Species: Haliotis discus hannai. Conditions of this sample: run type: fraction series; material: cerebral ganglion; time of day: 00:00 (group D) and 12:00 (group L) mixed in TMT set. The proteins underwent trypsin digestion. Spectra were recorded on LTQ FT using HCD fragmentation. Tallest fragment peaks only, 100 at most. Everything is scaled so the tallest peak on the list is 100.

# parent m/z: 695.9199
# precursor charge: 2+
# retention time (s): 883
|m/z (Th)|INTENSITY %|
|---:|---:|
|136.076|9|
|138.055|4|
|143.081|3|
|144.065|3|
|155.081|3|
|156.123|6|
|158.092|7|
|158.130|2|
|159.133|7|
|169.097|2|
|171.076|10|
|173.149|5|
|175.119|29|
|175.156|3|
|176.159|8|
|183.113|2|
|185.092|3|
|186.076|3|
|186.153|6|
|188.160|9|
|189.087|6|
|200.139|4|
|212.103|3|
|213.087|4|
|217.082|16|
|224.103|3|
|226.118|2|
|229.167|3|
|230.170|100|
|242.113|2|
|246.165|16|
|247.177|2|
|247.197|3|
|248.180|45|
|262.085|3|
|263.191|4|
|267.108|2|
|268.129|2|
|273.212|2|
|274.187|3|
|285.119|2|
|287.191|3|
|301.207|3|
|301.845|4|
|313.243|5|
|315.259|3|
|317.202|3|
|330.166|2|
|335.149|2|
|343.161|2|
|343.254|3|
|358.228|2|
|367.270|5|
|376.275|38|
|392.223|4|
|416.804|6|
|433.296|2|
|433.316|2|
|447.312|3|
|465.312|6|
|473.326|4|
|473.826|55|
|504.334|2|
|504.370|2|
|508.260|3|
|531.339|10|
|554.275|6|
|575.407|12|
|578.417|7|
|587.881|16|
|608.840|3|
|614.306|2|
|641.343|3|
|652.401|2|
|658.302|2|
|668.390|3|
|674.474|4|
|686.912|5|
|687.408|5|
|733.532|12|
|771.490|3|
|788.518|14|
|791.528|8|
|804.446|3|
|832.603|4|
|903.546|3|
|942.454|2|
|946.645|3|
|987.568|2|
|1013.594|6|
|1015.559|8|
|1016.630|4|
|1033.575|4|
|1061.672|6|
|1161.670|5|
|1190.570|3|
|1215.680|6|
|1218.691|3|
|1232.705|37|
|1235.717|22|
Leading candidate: SEIDNVK(tmt)K(tmt) (0.99)
Modifications: a TMT 6/10/11-plex tag on K7 and a TMT 6/10/11-plex tag on K8 | Formula: C55[13C]8H109N13[15N]2O19 | Calculated mass: 1389.8233 Da | Share of listed intensity explained: 40% | Source protein: Keratin, type II cytoskeletal 1 (KRT1, P04264) | Position in protein: 410-417 | Order taken from the database: none
Fragment annotation:
- y1+, 376.275
- y2+, 733.532
- y3+, 832.603
- y4+, 946.645
- y4++, 473.826
- y5+, 1061.672
- y5++, 531.339
- y6++, 587.881
- y7++, 652.401
- b2+, 217.082
- b3+, 330.166
- b6+, 658.302
- b7+, 1015.559
- y4-NH3++, 465.312
- a2+, 189.087
- a7+, 987.568
- parent-H2O++, 686.912
- parent-NH3++, 687.408
- int. IDN, 343.161
- intact tag, 230.170